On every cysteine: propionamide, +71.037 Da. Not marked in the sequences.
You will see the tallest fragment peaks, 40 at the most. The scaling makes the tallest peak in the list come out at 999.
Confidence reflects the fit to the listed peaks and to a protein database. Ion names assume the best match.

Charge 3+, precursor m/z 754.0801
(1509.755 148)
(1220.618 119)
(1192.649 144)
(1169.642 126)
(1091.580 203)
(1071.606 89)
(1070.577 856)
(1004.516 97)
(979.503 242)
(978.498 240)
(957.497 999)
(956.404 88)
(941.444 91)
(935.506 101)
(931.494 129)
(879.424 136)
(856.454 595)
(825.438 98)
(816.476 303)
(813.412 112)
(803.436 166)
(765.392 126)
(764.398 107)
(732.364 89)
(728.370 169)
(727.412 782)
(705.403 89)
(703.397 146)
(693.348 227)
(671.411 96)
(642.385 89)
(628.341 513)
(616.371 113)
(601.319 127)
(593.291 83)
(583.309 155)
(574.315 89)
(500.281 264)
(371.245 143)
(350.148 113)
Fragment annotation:
- y(3), 371.245
- y(4), 500.281
- y(5), 628.341
- y(6), 727.412
- y(7), 856.454
- y(8), 957.497
- y(9), 1070.577
- y(10), 1169.642
- b(7), 764.398
- b(9), 978.498
- b(10), 1091.580
- b(5)-H2O, 574.315
- b(9) 13C, 979.503
Plausible peptides:
  VLFMTTAVDLVITEVQEPVR (99%)
Modifications: none; Calculated mass: 2259.2185 Da; Intensity explained: 60%; Protein: Rab GTPase-activating protein 1 (RABGAP1, Q9Y3P9); Protein positions: 404-423; Protein's organism: Homo sapiens; Precursor neutral mass: 2259.218 Da

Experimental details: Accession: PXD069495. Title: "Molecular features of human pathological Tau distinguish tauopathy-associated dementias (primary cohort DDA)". Sample organism: Homo sapiens. Conditions of this sample: material: cerebral cortex; clinical group: chronic traumatic encephalopathy; extract: sarkosyl-insoluble fraction. The sample was digested using trypsin. For these measurements the instrument was timsTOF Pro.